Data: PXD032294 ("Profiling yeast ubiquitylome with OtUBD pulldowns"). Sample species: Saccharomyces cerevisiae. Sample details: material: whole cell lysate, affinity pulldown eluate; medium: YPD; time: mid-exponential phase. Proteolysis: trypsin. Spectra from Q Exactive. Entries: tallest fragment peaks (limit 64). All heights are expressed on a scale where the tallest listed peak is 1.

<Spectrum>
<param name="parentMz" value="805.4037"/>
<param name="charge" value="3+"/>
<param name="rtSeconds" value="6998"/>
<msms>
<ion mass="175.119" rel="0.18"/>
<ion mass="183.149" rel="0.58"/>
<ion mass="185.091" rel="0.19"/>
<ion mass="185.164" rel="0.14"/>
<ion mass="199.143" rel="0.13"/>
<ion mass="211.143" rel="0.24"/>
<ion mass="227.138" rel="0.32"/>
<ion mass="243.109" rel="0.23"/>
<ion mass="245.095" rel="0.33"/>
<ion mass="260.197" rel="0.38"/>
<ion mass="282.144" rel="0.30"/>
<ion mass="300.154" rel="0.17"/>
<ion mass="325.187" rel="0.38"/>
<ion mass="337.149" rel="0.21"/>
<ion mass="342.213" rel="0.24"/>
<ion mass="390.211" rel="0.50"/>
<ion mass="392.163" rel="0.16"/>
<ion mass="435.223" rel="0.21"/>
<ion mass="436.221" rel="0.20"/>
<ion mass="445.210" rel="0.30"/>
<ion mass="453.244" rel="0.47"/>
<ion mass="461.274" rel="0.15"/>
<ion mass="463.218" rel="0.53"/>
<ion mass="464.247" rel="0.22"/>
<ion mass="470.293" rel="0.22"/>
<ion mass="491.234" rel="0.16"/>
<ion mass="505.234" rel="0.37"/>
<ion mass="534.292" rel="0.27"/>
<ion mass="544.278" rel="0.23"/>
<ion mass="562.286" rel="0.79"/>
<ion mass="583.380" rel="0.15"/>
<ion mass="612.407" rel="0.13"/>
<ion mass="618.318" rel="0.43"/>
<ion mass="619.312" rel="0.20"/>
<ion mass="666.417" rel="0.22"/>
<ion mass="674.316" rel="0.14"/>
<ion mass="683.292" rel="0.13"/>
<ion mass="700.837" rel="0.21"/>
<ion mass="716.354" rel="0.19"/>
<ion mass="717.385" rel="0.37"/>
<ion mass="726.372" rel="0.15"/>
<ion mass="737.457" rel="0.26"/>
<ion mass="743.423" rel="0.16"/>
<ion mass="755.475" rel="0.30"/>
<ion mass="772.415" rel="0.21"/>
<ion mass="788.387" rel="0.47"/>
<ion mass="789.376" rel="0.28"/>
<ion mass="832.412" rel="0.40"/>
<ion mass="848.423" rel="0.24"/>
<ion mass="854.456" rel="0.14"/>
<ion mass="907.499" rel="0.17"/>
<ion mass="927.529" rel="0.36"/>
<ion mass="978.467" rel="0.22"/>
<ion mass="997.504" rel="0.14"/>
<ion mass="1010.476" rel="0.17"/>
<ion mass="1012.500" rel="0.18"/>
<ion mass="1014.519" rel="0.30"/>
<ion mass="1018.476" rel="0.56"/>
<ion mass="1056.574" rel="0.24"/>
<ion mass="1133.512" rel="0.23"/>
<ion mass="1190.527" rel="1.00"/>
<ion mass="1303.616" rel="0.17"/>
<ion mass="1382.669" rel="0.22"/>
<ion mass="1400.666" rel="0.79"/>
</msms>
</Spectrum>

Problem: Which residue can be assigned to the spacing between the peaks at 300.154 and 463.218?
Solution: The match is tyrosine (Y): gap 163.064, residue mass 163.063.

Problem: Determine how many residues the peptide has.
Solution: 22 residues.

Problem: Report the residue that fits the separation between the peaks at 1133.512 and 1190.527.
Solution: That is a gap of 57.015, so it matches glycine (G) (residue mass 57.021).

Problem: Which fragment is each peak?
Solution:
175.119: y(1)
183.149: internal PI-CO
211.143: internal PI
243.109: internal NQ
282.144: b(3)-H2O
300.154: b(3)
325.187: internal PIN
390.211: y(3)
435.223: a(4)
445.210: b(4)-H2O
453.244: internal PINQ
463.218: b(4)
505.234: y(4)
534.292: a(5)
544.278: b(5)-H2O
562.286: b(5)
618.318: y(5)
700.837: y(13) 2+
717.385: y(6)
772.415: b(7)
832.412: y(7)
997.504: b(9)-NH3
1014.519: b(9)
1018.476: y(9)
1133.512: y(10)
1190.527: y(11)
1303.616: y(12)
1382.669: y(13)-H2O
1400.666: y(13)

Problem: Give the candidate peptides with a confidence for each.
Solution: {"PTTYVPINQPIGDGEDVIDTNR": "highly likely"}

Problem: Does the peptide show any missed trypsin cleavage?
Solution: No missed cleavages.